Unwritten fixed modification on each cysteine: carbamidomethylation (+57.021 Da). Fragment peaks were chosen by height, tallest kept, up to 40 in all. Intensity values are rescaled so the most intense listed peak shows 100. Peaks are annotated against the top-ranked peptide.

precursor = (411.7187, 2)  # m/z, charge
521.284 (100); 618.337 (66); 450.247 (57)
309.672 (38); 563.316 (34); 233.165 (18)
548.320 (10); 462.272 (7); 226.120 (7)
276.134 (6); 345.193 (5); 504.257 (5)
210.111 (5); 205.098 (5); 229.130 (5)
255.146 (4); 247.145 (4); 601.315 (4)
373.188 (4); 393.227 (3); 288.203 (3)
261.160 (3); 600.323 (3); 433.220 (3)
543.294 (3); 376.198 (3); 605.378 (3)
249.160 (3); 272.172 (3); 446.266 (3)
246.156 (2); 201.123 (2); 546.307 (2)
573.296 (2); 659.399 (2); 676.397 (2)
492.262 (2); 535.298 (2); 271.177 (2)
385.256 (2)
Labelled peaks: 246.156 [y2 +AR] | 393.227 [y3 +F] | 450.247 [y4 +G] | 521.284 [y5 +A] | 618.337 [y6 +P] | 309.672 [y6 2+] | 205.098 [b2 +GF] | 373.188 [b4 +PA] | 229.130 [y2-NH3] | 376.198 [y3-NH3] | 433.220 [y4-NH3] | 504.257 [y5-NH3] | 601.315 [y6-NH3] | 345.193 [a4] | 226.120 [internal PAG] | 276.134 [internal AGF]
Peptide call: GFPAGFAR
Conf.: 99%
Modifications: none
Precursor error: +5.4 ppm
Share of listed intensity explained: 71%
Bond coverage: 5 of 7
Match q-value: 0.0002
Measured neutral mass: 821.423 Da
Residues the ladder does not order: G1-F2, A7-R8

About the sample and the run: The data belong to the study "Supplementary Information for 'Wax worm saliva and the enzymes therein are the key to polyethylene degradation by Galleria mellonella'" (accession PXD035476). Source species: Galleria mellonella. The sample: material: saliva; time: larva; medium: beeswax. Cleaved with trypsin. The spectra were recorded on Q Exactive HF.